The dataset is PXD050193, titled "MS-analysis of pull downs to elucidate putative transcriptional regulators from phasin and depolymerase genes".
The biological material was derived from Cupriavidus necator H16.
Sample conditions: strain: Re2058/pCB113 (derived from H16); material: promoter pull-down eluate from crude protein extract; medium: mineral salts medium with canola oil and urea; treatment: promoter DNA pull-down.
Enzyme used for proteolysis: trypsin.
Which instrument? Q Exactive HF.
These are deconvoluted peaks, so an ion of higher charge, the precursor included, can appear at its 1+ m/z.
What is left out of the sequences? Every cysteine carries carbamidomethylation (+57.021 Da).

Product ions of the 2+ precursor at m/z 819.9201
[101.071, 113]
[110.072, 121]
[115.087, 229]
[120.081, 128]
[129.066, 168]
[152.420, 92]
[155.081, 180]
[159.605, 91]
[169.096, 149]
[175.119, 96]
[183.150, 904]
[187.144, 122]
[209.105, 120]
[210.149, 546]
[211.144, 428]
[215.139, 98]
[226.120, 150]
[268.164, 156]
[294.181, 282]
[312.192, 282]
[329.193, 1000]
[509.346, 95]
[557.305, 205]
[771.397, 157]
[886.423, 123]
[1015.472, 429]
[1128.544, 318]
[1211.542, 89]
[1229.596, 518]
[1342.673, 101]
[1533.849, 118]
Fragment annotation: 175.119 y1 +R, 329.193 y3 +GP, 557.305 y5 +LD, 771.397 y7 +VD, 886.423 y8 +D, 1015.472 y9 +E, 1128.544 y10 +I, 1229.596 y11 +T, 1342.673 y12 +L, 129.066 b2 +AG, 101.071 a2, 155.081 internal GP, 169.096 internal AP, 183.150 internal PL-CO, 187.144 internal LT-CO, 211.144 internal PL, 215.139 internal LT, 226.120 internal GAP, 294.181 internal PLT-H2O, 312.192 internal PLT
Match: AGAPLTIEDVDLDGPR (firm)
Mass error: -0.3 ppm | Explained intensity: 77% | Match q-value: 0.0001 | Protein match: S-(hydroxymethyl)glutathione dehydrogenase (adhC, Q0K1Y8) | Measured neutral mass: 1637.826 Da